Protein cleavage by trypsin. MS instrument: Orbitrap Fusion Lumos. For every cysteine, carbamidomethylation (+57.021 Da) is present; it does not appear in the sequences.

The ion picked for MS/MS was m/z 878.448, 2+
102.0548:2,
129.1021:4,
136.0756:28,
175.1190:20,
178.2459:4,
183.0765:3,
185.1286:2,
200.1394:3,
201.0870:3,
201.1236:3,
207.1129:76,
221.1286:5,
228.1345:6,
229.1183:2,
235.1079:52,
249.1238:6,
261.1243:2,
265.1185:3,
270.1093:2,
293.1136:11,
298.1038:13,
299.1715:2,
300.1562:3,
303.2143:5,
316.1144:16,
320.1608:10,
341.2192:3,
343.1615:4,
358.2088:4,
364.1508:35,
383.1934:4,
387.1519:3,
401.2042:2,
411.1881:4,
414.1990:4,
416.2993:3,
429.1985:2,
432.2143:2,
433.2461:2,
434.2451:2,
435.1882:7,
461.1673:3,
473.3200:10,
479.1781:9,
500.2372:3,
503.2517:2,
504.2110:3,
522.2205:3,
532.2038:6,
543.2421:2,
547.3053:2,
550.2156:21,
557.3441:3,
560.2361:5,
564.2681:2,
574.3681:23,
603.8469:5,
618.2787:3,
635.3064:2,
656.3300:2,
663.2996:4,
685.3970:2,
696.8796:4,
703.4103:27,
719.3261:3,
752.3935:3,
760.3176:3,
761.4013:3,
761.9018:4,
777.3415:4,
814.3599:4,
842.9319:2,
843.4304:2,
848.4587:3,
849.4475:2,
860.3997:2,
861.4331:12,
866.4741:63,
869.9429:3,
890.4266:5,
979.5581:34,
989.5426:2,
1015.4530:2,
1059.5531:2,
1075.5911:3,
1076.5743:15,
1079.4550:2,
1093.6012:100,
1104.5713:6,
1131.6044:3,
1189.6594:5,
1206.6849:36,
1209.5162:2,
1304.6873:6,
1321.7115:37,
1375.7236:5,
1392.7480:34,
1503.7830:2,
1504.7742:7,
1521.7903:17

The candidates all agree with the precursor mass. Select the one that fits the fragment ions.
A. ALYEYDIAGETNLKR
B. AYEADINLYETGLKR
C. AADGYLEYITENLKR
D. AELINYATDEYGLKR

Choose B, AYEADINLYETGLKR. Matched b and y ions per candidate: 5 for A, 25 for B, 4 for C and 6 for D.

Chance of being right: 99%
Annotation: 175.12 [y1+ +R], 303.21 [y2+ +K], 416.30 [y3+ +L], 473.32 [y4+ +G], 574.37 [y5+ +T], 703.41 [y6+ +E], 866.47 [y7+ +Y], 979.56 [y8+ +L], 1093.60 [y9+ +N], 547.31 [y9++], 1206.68 [y10+ +I], 603.85 [y10++], 1321.71 [y11+ +D], 1392.75 [y12+ +A], 696.88 [y12++], 1521.79 [y13+ +E], 761.40 [y13++], 842.93 [y14++ +Y], 235.11 [b2+ +AY], 364.15 [b3+ +E], 435.19 [b4+ +A], 550.22 [b5+ +D], 663.30 [b6+ +I], 777.34 [b7+ +N], 890.43 [b8+ +L], 557.34 [y5-NH3+], 685.40 [y6-H2O+], 848.46 [y7-H2O+], 849.45 [y7-NH3+], 1075.59 [y9-H2O+], 1076.57 [y9-NH3+], 1189.66 [y10-NH3+], 1304.69 [y11-NH3+], 1375.72 [y12-NH3+], 1503.78 [y13-H2O+], 1504.77 [y13-NH3+], 752.39 [y13-H2O++], 532.20 [b5-H2O+], 760.32 [b7-NH3+], 207.11 [a2+], 522.22 [a5+], 635.31 [a6+], 869.94 [prec-NH3++], 183.08 [EA-H2O internal], 200.14 [IN-CO internal], 201.09 [EA internal], 201.12 [DI-CO internal], 228.13 [IN internal], 229.12 [DI internal], 265.12 [YE-CO internal], 293.11 [YE internal], 298.10 [EAD-H2O internal], 300.16 [ADI internal], 316.11 [EAD internal], 341.22 [INL internal], 343.16 [DIN internal], 401.20 [ETGL internal], 414.20 [ADIN internal], 429.20 [EADI internal], 479.18 [YEAD internal], 102.05 [Imm-E], 136.08 [Imm-Y], 761.90 [y13++ M+1], 843.43 [y14++ M+1]